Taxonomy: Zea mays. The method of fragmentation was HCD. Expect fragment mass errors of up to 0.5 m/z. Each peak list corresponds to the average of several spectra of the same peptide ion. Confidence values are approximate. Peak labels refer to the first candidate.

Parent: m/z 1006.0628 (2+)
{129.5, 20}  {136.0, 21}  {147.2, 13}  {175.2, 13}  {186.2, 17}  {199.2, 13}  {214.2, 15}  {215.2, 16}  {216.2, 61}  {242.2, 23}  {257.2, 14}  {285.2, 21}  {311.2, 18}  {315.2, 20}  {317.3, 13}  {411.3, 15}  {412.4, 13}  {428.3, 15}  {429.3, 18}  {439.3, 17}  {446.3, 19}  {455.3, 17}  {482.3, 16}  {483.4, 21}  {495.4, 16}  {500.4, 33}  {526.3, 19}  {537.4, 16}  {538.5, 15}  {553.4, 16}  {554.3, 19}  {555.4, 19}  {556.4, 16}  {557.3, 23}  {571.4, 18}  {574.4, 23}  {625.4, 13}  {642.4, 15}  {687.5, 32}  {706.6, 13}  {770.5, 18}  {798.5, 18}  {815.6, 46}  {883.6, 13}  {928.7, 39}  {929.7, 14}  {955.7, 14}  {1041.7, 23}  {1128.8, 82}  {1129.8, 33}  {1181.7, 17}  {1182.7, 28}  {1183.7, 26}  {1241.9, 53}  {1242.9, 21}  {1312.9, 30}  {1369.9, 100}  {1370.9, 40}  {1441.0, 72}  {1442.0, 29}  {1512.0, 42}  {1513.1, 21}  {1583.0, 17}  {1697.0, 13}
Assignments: {"147.2": "y_1", "199.2": "b_2-NH3", "216.2": "b_2", "315.2": "b_3", "317.3": "y_3", "411.3": "b_4-H2O", "428.3": "y_4-H2O", "429.3": "b_4", "446.3": "y_4", "482.3": "b_5-H2O", "483.4": "b_5-NH3", "500.4": "b_5", "553.4": "b_6-H2O", "554.3": "b_6-NH3", "557.3": "y_5-NH3", "571.4": "b_6", "574.4": "y_5", "625.4": "b_7-NH3", "642.4": "b_7", "687.5": "y_6", "770.5": "b_9", "798.5": "y_7-NH3", "815.6": "y_7", "883.6": "b_10", "928.7": "y_8", "929.7": "y_8+i", "1041.7": "y_9", "1128.8": "y_10", "1129.8": "y_10+i", "1241.9": "y_11", "1242.9": "y_11+i", "1312.9": "y_12", "1369.9": "y_13", "1370.9": "y_13+i", "1441.0": "y_14", "1442.0": "y_14+i", "1512.0": "y_15", "1513.1": "y_15+i", "1583.0": "y_16", "1697.0": "y_17"}
Candidate: SQVNAAAGAISLIQLQEGIK
P(correct): 0.99
Not ruled out: none in contention
Mods: none
Share of listed intensity explained: 73%
Backbone bonds with an ion: 17 of 19